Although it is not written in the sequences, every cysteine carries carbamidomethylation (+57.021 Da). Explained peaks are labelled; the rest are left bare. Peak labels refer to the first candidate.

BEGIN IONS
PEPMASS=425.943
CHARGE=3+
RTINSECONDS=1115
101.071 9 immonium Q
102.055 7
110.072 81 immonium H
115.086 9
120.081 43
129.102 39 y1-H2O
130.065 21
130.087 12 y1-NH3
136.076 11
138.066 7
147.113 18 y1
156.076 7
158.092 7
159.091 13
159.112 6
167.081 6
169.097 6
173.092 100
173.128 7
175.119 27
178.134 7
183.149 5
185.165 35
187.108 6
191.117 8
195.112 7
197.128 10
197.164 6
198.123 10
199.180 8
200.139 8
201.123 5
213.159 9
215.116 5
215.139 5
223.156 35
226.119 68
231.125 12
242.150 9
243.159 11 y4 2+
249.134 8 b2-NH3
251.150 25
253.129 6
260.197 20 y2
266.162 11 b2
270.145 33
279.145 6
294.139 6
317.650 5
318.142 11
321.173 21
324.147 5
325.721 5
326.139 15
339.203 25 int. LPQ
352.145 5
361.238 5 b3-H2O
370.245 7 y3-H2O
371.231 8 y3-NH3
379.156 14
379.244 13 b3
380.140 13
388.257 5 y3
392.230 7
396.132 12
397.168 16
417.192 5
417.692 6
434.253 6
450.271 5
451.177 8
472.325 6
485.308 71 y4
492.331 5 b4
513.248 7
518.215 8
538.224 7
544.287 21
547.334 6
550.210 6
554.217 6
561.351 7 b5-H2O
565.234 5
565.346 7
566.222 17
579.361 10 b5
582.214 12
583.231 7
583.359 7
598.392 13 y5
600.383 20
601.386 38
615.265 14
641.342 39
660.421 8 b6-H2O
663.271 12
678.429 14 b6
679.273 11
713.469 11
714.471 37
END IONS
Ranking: {"KHILSVLPQIK": "99%"}
Formula: C60H106N16O14
Backbone bonds with an ion: 9 of 10
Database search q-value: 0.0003
Protein match: Beta-defensin 129 (DEFB129, Q9H1M3)
Location: 96-106
Organism: Homo sapiens
Measured neutral mass: 1274.807 Da
Order not shown by the fragments: K1-H2

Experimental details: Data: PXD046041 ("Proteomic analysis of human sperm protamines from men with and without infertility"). The material is from Homo sapiens. The sample: material: sperm; extract: acid-extracted protamines, gel bands of protamine 1 and 2. The digestion used trypsin. Note that the instrument was Orbitrap Fusion Lumos.